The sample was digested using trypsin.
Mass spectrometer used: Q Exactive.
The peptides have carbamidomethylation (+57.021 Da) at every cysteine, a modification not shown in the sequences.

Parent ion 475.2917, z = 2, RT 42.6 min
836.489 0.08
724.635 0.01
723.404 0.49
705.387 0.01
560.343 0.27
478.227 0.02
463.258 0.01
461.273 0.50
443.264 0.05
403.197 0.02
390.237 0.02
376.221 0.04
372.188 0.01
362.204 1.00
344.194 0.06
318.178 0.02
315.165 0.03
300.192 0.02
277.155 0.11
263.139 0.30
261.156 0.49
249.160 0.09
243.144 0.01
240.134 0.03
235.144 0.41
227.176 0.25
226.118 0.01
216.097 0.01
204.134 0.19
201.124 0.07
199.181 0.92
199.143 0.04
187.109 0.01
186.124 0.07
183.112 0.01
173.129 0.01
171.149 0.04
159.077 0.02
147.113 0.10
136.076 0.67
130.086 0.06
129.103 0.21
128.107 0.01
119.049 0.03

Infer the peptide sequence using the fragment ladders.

The 2+ precursor ion, m/z 475.2917, has neutral mass 948.569 Da.

From a start of water plus a proton (19.018), the y ions read from the C-terminal end:
y1 147.113: +128.095 = K
y2 204.134: +57.021 = G
y3 261.156: +57.022 = G
y4 362.204: +101.048 = T
y5 461.273: +99.069 = V
y6 560.343: +99.070 = V
y7 723.404: +163.061 = Y
y8 836.489: +113.085 = L/I
From the last y ion to the whole peptide (MH+): 113.09 = L/I

For the b series, read from the N-terminus and start from a proton (1.007):
b2 227.176: +226.169 = perhaps L/I + L/I
b3 390.237: +163.061 = Y

LLYVVTGGK is the matched peptide, and its calculated mass is 948.564 Da. Telling L from I takes more than these masses.

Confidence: confident
Fragment assignments: 362.204 (y4) | 199.181 (a2) | 136.076 (immonium Y) | 461.273 (y5) | 261.156 (y3) | 723.404 (y7) | 235.144 (internal-YV-CO) | 263.139 (internal-YV) | 560.343 (y6) | 227.176 (b2) | 129.103 (y1-H2O) | 204.134 (y2) | 277.155 (internal-LY) | 147.113 (y1) | 249.160 (internal-LY-CO) | 836.489 (y8) | 186.124 (y2-H2O) | 201.124 (internal-VT) | 344.194 (y4-H2O) | 130.086 (y1-NH3) | 443.264 (y5-H2O) | 376.221 (internal-LYV) | 171.149 (internal-VV-CO) | 199.143 (internal-VV) | 315.165 (internal-VTGG) | 390.237 (b3) | 159.077 (internal-TG) | 300.192 (internal-VVT) | 216.097 (internal-TGG) | 243.144 (y3-H2O) | 463.258 (internal-YVVT) | 187.109 (y2-NH3) | 183.112 (internal-VT-H2O) | 173.129 (internal-VT-CO)